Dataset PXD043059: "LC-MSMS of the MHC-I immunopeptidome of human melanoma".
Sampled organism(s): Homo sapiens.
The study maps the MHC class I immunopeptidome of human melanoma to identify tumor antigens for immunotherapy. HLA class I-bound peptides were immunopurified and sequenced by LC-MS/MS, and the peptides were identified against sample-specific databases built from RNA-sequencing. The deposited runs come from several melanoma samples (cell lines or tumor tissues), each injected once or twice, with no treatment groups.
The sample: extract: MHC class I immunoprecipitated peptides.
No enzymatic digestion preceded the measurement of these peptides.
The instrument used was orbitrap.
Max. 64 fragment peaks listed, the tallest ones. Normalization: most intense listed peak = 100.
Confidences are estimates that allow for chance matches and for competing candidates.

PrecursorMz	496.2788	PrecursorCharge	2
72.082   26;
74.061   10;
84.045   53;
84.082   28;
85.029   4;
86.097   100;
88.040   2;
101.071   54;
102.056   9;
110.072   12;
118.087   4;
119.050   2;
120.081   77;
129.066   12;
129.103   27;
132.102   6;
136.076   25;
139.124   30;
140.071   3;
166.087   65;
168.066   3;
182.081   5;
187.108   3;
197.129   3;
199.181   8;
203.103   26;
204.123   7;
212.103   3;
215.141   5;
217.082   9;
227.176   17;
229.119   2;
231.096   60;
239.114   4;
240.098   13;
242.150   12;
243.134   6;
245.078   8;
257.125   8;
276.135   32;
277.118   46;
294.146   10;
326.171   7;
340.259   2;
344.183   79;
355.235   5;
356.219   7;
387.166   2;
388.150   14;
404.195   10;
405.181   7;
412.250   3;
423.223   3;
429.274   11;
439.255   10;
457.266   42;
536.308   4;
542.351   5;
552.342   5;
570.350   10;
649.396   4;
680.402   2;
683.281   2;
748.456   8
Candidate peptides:
- TELLLQQF 0.99
Modifications: none
Bond coverage: 6 of 7
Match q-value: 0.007
Protein match: Golgin subfamily A member 2 (GOLGA2, Q08379)
Protein positions: 345-352
Species: Homo sapiens
Neutral mass: 990.543 Da
Order taken from the database: T1-E2
Annotated peaks:
m/z 166.087: y(1)
m/z 294.146: y(2)
m/z 231.096: b(2)
m/z 344.183: b(3)
m/z 457.266: b(4)
m/z 570.350: b(5)
m/z 276.135: y(2)-H2O
m/z 277.118: y(2)-NH3
m/z 404.195: y(3)-H2O
m/z 405.181: y(3)-NH3
m/z 326.171: b(3)-H2O
m/z 439.255: b(4)-H2O
m/z 552.342: b(5)-H2O
m/z 680.402: b(6)-H2O
m/z 74.061: a(1)
m/z 203.103: a(2)
m/z 429.274: a(4)
m/z 199.181: int. LL-CO
m/z 215.141: int. EL-CO
m/z 227.176: int. LL
m/z 242.150: int. LQ
m/z 243.134: int. EL
m/z 257.125: int. QQ
m/z 340.259: int. LLL
m/z 355.235: int. LLQ
m/z 356.219: int. ELL
m/z 84.045: Imm-E-H2O
m/z 86.097: Imm-L/I
m/z 101.071: Imm-Q
m/z 102.056: Imm-E
m/z 120.081: Imm-F